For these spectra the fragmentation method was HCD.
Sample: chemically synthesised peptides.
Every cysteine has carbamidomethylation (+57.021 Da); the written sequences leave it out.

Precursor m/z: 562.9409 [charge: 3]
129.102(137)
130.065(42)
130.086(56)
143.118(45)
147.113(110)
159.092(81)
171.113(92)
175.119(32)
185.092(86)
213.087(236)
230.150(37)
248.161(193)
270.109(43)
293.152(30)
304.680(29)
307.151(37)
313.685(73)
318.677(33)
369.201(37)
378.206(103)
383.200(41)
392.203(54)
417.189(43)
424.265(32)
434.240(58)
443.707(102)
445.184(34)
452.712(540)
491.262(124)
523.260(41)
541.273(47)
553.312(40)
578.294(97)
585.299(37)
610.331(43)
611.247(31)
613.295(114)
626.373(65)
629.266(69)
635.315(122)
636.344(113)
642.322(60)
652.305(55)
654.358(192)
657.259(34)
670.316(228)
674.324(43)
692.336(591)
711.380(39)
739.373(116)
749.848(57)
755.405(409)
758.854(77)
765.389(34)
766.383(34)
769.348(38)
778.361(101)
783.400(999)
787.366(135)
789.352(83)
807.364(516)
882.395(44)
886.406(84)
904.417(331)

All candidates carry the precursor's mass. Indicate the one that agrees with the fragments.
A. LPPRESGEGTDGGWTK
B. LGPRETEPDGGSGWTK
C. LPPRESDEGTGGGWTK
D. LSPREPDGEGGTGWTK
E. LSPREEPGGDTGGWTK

Best fit: B

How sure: high
Matched peaks: y1-18 at 129.102 | y1-17 at 130.086 | a2 at 143.118 | y1 at 147.113 | W immonium at 159.092 | b2 at 171.113 | internal-PD-28 at 185.092 | internal-PD at 213.087 | y2-18 at 230.150 | y2 at 248.161 | internal-PDG at 270.109 | b6-18^2 at 318.677 | b7-18^2 at 383.200 | b7^2 at 392.203 | b4 at 424.265 | y3 at 434.240 | y9-18^2 at 443.707 | y9^2 at 452.712 | y4 at 491.262 | b5 at 553.312 | y5 at 578.294 | internal-PRETE at 613.295 | y6 at 635.315 | b6-18 at 636.344 | b6 at 654.358 | y7-18 at 674.324 | y7 at 692.336 | y14-18^2 at 749.848 | a7 at 755.405 | y14^2 at 758.854 | b7-18 at 765.389 | y15-18^2 at 778.361 | b7 at 783.400 | y15^2 at 787.366 | y8-18 at 789.352 | y8 at 807.364 | y9-18 at 886.406 | y9 at 904.417